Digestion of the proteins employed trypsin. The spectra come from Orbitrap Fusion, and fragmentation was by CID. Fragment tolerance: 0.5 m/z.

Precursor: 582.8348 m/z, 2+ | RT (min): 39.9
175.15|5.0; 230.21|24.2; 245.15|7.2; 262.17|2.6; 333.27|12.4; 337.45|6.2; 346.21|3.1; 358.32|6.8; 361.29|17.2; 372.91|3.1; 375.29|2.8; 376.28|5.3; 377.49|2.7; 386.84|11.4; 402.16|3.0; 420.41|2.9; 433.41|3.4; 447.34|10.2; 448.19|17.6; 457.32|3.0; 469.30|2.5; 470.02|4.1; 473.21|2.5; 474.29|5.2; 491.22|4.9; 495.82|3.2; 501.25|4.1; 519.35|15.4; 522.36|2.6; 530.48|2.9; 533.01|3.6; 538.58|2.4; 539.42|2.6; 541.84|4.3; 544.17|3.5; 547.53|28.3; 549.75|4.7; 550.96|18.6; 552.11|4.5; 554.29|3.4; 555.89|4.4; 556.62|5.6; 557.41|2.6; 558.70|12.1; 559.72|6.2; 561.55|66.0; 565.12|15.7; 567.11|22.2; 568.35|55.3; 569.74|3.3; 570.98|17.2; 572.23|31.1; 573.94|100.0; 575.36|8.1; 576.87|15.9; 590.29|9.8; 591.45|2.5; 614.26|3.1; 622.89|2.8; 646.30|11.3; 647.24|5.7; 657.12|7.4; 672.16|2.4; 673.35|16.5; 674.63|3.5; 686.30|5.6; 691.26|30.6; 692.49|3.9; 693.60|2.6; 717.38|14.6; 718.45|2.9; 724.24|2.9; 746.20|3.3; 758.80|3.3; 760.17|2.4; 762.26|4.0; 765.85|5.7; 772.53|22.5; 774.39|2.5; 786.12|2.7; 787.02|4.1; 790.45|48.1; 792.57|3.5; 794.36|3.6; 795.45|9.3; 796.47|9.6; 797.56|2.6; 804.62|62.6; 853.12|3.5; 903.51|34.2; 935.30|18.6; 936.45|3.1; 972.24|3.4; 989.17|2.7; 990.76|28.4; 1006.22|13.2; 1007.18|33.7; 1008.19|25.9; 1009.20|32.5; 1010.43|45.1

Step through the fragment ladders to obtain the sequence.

For the precursor at m/z 582.8348 in charge state 2+, the neutral mass is 1163.655 Da.

The y series goes from the C-terminus, and its starting value is water plus a proton (19.018):
y1 175.15: +156.13 = R
y2 262.17: +87.02 = S
y3 375.29: +113.12 = L/I
y4 474.29: +99.00 = V
y5 575.36: +101.07 = T
y6 646.30: +70.94 = A
y7 717.38: +71.08 = A
y8 804.62: +87.24 = S
Remaining mass between the last y ion and MH+: 360.04 = M with the terminal +229.16

b ions: N-terminus first, starting mass one proton (1.007):
b1 361.29: +360.28 = M with the terminal +229.16
b2 448.19: +86.90 = S
b3 519.35: +71.16 = A
b4 590.29: +70.94 = A
b5 691.26: +100.97 = T
b6 790.45: +99.19 = V
b7 903.51: +113.06 = L/I
b8 990.76: +87.25 = S
(MH+ - H2O) less the final b ion: 155.89 = R

Sequence matched: [+229.1629]-MSAATVLSR (theoretical mass 1163.654 Da). These steps cannot tell L from I.

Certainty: confident, 99%
Peak labels: 175.15 = y1, 245.15 = y2-NH3, 262.17 = y2, 333.27 = a1, 361.29 = b1, 375.29 = y3, 420.41 = a2, 448.19 = b2, 457.32 = y4-NH3, 474.29 = y4, 491.22 = a3, 501.25 = b3-H2O, 519.35 = b3, 572.23 = b4-H2O, 573.94 = precursor-H2O++, 575.36 = y5, 590.29 = b4, 591.45 = b4 isotope, 646.30 = y6, 647.24 = y6 isotope, 673.35 = b5-H2O, 691.26 = b5, 717.38 = y7, 718.45 = y7 isotope, 772.53 = b6-H2O, 790.45 = b6, 804.62 = y8, 903.51 = b7, 990.76 = b8